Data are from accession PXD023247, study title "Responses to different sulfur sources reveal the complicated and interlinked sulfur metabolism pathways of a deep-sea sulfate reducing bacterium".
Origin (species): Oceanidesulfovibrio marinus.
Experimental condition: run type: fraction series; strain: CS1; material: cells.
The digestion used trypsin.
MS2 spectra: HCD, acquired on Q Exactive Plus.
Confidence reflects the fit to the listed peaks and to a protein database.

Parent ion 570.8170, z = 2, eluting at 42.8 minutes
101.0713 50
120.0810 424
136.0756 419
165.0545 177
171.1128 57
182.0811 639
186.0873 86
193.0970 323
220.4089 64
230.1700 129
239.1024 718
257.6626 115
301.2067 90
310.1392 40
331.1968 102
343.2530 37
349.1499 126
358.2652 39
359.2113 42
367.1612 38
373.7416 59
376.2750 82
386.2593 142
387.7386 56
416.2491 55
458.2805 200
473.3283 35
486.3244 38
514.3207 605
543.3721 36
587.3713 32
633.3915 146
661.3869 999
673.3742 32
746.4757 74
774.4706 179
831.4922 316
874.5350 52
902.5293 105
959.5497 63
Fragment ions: y(1) +Y = 182.0811, y(2) +G = 239.1024, y(3) +A = 310.1392, y(4) +G = 367.1612, b(2) +[TMT6plex]-GV = 386.2593, b(3) +Q = 514.3207, b(4) +F = 661.3869, b(5) +I = 774.4706, b(6) +G = 831.4922, b(7) +A = 902.5293, b(8) +G = 959.5497, y(4)-H2O = 349.1499, a(2) = 358.2652, a(3) = 486.3244, a(4) = 633.3915, a(5) = 746.4757, a(7) = 874.5350, IG internal = 171.1128, GAG internal = 186.0873, imm. Q = 101.0713, imm. F = 120.0810, imm. Y = 136.0756, whole tag = 230.1700
Rank 1: [TMT6plex]-GVQFIGAGY
Conf.: 99%
Not ruled out: none close
Mods: a TMT 6/10/11-plex tag on the N-terminus
Elemental formula: C51[13C]4H82N11[15N]O14
Monoisotopic mass: 1139.6178 Da
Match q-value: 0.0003
Stretches of unproven order: G1-V2